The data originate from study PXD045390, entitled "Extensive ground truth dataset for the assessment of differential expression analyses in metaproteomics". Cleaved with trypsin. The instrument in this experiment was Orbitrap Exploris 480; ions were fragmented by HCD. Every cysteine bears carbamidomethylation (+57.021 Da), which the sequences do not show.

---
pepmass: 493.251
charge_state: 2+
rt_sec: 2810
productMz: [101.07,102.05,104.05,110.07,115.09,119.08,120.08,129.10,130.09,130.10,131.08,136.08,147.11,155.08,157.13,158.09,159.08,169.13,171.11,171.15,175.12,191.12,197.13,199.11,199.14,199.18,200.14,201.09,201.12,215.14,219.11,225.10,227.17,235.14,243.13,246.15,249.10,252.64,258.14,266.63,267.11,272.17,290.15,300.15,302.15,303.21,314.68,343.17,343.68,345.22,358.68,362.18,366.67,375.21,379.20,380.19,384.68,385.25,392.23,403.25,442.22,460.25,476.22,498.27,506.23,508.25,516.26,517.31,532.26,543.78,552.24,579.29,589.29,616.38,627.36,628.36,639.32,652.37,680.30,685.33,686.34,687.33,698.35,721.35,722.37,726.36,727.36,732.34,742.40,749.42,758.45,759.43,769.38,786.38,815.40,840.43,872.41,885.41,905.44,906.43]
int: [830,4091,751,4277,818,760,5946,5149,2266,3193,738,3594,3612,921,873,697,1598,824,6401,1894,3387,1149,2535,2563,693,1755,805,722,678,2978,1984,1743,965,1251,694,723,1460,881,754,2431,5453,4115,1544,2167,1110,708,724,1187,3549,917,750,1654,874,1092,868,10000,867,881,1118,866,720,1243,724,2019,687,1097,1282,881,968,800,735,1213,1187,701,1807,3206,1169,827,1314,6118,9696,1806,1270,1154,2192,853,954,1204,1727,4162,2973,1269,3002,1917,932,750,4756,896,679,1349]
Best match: IGEPEDVAR
Match confidence: 99%
Mods: none
Molecular formula: C41H68N12O16
Monoisotopic mass: 984.4876 Da
Matched intensity: 21%
Bond coverage: 8 of 8
Measured neutral mass: 984.487 Da
Stretches of unproven order: none
Assigned peaks:
- y1+, 175.12
- y2+, 246.15
- y3+, 345.22
- y4+, 460.25
- y5+, 589.29
- y6+, 686.34
- y6++, 343.68
- y7+, 815.40
- y8+, 872.41
- b2+, 171.11
- b3+, 300.15
- y1-NH3+, 158.09
- E immonium, 102.05
Probable co-eluting peptide: FAAAEPEPR, charge 2, m/z 494.25; its peaks: b2+ 219.11, y2+ 272.17, b3+ 290.15, y4+ 498.27, y6+ 698.35, y7+ 769.38